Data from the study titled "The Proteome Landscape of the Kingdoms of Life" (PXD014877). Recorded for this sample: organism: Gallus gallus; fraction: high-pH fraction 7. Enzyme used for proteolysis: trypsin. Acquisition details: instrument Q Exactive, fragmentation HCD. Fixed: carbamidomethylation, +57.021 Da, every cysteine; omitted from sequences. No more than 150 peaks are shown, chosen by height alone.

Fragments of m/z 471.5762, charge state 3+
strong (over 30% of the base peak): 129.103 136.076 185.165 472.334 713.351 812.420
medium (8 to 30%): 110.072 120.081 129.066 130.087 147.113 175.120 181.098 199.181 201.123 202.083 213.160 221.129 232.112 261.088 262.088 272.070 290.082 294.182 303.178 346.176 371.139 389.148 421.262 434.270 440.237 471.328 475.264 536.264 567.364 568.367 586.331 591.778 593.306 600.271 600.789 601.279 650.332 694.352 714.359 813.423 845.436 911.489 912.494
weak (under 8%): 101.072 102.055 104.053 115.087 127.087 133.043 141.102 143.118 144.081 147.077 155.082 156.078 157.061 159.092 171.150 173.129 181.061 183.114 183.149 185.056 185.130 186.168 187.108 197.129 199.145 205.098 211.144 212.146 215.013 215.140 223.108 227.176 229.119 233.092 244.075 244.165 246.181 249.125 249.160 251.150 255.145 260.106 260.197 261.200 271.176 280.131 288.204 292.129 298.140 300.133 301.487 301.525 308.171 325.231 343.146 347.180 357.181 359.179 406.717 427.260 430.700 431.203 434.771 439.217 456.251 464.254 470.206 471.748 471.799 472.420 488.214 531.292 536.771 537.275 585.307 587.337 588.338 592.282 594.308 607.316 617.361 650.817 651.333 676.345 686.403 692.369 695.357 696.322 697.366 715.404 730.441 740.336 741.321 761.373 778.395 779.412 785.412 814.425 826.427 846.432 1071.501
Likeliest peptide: IVECVVLCHGAR
Confidence in the match: firm, 99%
Modified residues: only the fixed ones | Elemental formula: C59H101N19O17S2 | Precursor error: +0.2 ppm | Cleavages seen: 9 of 11 | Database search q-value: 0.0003 | Protein: Long-chain-fatty-acid--CoA ligase (ACSL1, A0A8V0XMJ6) | Order taken from the database: I1-V2, G10-A11
Labelled peaks: 102.055: E immonium, 110.072: H immonium, 133.043: C(cam) immonium, 175.120: y1, 185.165: a2, 186.168: a2 iso1, 213.160: b2, 303.178: y3, 357.181: y6^2, 359.179: internal CVV, 371.139: internal VEC-H2O, 389.148: internal VEC, 406.717: y7^2, 440.237: y4, 456.251: y8^2, 536.264: y9^2, 591.778: y10-H2O^2, 592.282: y10-H2O^2 iso1, 600.271: y5, 600.789: y10^2, 601.279: y5 iso1, 696.322: y6-NH3, 713.351: y6, 714.359: y6 iso1, 812.420: y7, 813.423: y7 iso1, 814.425: y7 iso2, 911.489: y8, 912.494: y8 iso1